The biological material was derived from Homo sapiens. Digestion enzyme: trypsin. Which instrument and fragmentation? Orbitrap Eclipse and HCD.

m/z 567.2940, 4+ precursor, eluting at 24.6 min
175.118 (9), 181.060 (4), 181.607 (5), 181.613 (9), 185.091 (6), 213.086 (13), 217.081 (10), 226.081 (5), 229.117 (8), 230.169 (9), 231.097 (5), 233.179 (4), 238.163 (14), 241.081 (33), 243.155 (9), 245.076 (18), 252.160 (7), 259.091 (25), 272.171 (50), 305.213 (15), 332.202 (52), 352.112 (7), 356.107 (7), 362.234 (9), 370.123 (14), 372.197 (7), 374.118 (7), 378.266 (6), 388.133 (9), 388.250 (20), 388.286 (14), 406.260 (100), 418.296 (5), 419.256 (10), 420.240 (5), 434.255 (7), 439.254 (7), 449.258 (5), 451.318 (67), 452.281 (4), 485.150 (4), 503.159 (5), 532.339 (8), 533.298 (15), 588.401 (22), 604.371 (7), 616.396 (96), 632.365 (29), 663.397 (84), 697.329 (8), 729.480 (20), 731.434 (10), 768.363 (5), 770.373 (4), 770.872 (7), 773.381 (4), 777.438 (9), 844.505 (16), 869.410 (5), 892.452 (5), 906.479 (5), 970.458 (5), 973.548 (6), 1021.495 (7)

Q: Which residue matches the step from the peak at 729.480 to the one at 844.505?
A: The gap comes to 115.025. The residue that fits is aspartate (D), residue mass 115.027.

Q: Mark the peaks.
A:
451.318 → y1 +K(+304.21)
663.397 → y3 +PD
332.202 → y3²⁺
777.438 → y4 +N
906.479 → y5 +E
406.260 → b1 +(+304.21)-T
616.396 → b3 +PL
729.480 → b4 +L
844.505 → b5 +D
973.548 → b6 +E
378.266 → a1
588.401 → a3
185.091 → PD-CO internal
213.086 → PD internal
217.081 → DE-CO internal
229.117 → LD internal
231.097 → EE-CO internal
241.081 → EE-H2O internal
245.076 → DE internal
259.091 → EE internal
356.107 → DEE-H2O internal
370.123 → EEE-H2O internal
374.118 → DEE internal
388.133 → EEE internal
439.254 → PLLD internal
503.159 → DEEE internal
305.213 → intact tag

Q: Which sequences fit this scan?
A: (+304.21)-TPLLDEEEEENPDK(+304.21), probability 99%

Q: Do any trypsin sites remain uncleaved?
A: Count: 0.

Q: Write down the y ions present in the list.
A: y1, y3, y4 and y5.

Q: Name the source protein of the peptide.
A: Plasma membrane calcium-transporting ATPase 4 (ATP2B4, P23634), residues 1181 to 1194.

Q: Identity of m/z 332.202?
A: m/z 332.202, ion y3²⁺, the last 3 residues (PDK), charge 2+.